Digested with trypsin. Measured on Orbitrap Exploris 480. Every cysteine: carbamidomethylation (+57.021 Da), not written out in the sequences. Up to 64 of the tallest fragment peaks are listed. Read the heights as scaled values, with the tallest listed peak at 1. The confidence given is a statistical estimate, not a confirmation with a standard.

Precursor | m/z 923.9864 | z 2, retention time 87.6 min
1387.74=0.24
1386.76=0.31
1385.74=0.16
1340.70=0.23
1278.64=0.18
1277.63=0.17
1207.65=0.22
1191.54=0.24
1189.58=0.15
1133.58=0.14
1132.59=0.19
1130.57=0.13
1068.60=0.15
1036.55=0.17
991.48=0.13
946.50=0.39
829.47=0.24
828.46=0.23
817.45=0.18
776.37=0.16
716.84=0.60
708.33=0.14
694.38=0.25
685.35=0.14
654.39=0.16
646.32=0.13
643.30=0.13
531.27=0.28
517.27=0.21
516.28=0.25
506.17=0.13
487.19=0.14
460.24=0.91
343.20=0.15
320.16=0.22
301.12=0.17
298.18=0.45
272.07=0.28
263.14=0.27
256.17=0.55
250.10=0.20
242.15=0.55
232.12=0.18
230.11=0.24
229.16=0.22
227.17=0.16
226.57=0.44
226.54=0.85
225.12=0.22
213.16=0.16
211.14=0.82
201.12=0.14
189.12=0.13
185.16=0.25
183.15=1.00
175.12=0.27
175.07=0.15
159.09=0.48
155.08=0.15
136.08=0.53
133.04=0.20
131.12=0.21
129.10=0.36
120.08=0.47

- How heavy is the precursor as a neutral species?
  By the relation M = (m/z − 1.00728) × 2, M is 1845.958 Da.

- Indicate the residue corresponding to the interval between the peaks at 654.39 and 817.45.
  Observed 163.06, residue mass 163.06, matched to tyrosine (Y).

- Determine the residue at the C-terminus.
  A, alanine.

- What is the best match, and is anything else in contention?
  LQANKVYEWGNELLVA
Confidence in the match: firm

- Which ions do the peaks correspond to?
  m/z 189.12: y2+
m/z 242.15: b2+
m/z 654.39: b6+
m/z 817.45: b7+
m/z 946.50: b8+
m/z 1132.59: b9+
m/z 1189.58: b10+
m/z 716.84: b12++
m/z 225.12: b2-NH3+
m/z 708.33: b12-NH3++
m/z 301.12: internal-GNE
m/z 487.19: internal-EWGN
m/z 136.08: immonium Y
m/z 159.09: immonium W

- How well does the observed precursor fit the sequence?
  Calculated m/z 923.9885 implies an error of -2.3 ppm.

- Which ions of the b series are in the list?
  b2, b6, b7, b8, b9, b10 and b12.

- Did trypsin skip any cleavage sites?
  Cleavage did not occur after K5; the total is 1.

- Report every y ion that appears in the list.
  y2.